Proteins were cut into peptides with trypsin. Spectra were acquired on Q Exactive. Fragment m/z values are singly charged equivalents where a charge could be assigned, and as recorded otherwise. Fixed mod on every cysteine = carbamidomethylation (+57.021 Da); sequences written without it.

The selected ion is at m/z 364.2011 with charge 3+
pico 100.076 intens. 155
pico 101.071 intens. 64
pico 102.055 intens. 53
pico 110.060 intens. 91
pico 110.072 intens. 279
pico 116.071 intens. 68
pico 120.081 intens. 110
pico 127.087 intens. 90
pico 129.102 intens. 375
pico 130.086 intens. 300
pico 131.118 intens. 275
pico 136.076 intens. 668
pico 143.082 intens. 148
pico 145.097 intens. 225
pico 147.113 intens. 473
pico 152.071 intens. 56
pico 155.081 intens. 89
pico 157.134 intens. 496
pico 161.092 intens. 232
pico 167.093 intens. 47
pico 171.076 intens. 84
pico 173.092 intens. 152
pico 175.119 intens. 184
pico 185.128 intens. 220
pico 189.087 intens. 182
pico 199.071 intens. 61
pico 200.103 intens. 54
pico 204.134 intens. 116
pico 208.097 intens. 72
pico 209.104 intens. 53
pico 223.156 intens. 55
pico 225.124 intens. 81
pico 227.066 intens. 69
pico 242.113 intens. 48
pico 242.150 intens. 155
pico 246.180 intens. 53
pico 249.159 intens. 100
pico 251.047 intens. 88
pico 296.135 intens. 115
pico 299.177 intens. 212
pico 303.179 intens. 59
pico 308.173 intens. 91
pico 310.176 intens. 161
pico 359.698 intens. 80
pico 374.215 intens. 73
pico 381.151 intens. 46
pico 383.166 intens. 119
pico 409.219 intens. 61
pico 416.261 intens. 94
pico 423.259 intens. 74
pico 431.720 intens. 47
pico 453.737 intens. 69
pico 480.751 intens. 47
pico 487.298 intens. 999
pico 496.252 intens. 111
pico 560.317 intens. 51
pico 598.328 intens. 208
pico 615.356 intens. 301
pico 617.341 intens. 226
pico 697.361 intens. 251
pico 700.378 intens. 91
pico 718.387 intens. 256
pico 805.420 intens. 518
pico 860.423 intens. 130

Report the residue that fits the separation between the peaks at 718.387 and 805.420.
With a residue mass of 87.032, serine (S) matches the gap of 87.033.

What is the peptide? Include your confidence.
LATSTGHIYK
Conf.: confident

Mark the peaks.
110.072 imm. H; 129.102 y_1-H2O; 130.086 y_1-NH3; 136.076 imm. Y; 147.113 y_1; 157.134 a_2; 185.128 b_2; 296.135 TGH internal; 308.173 GHI internal; 310.176 y_2; 359.698 y_6++; 383.166 STGH internal; 409.219 TGHI internal; 423.259 y_3; 453.737 y_8++; 560.317 y_4; 617.341 y_5; 700.378 y_6-H2O; 718.387 y_6; 805.420 y_7

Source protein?
FACT complex subunit SSRP1 (ssrp1a, F1QEB4), residues 64 to 73.